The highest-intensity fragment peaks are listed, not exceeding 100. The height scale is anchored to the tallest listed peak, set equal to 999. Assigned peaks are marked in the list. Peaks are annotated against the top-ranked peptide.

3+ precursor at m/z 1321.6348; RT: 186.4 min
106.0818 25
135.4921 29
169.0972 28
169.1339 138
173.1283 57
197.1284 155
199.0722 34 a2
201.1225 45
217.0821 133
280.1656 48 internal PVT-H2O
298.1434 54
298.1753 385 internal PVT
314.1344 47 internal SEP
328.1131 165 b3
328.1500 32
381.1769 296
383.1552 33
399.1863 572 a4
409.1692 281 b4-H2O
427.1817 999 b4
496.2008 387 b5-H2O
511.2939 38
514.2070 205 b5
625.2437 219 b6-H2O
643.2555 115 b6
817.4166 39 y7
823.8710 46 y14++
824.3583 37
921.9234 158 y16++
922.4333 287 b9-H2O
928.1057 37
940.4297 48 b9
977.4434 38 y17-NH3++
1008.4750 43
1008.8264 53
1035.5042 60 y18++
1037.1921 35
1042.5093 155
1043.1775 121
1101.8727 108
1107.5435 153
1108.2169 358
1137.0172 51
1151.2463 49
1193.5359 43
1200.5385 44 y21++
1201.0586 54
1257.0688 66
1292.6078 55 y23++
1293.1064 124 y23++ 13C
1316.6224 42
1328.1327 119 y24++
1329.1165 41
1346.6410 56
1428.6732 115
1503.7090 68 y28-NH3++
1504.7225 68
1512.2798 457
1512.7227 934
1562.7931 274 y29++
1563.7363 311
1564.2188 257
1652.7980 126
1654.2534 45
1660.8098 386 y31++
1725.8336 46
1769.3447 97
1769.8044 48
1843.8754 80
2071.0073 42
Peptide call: (pyro)-QDTVSEPVTPASLAALQSDVQPVGHDYVEEVRNDEGK (90%)
Modified residues: cyclisation to pyroglutamate on the N-terminus
Molecular formula: C169H264N46O64
Monoisotopic mass: 3961.8817 Da
Protein: Zinc finger RNA-binding protein (ZFR, Q96KR1)
Protein's organism: Homo sapiens
Measured neutral mass: 3961.883 Da

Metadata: The sample analysed here came from Homo sapiens. Recorded for this sample: method: Q Exactive, LC-MS/MS. Digestion protease: trypsin. Fragmentation method: HCD.